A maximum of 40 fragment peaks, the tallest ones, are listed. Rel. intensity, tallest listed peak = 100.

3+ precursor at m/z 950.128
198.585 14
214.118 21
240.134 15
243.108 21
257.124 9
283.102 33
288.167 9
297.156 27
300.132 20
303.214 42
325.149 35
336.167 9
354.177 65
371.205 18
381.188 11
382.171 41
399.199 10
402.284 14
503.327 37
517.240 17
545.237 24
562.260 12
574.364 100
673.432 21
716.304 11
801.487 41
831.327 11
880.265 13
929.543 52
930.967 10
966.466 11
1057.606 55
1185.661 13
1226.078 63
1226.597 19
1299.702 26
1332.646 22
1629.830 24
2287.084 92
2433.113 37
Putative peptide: GQGGVYGNNAAGSSNTNNQQQQVATVKR (confident, 99%)
Chemical formula: C114H186N42O44
Intensity explained: 68%
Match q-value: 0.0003
Peak identities: 303.214 (y(2)); 402.284 (y(3)); 503.327 (y(4)); 574.364 (y(5)); 673.432 (y(6)); 801.487 (y(7)); 929.543 (y(8)); 1057.606 (y(9)); 1185.661 (y(10)); 1299.702 (y(11)); 2287.084 (y(22)); 243.108 (b(3)); 300.132 (b(4)); 399.199 (b(5)); 562.260 (b(6)); 2433.113 (y(23)-NH3); 283.102 (b(4)-NH3); 381.188 (b(5)-H2O); 382.171 (b(5)-NH3); 545.237 (b(6)-NH3); 716.304 (b(8)-NH3); 371.205 (a(5)); 214.118 (GGV internal); 257.124 (QQ internal)

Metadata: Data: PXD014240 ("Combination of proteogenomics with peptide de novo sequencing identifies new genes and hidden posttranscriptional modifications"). Taxon: Sordaria macrospora. Digest: trypsin.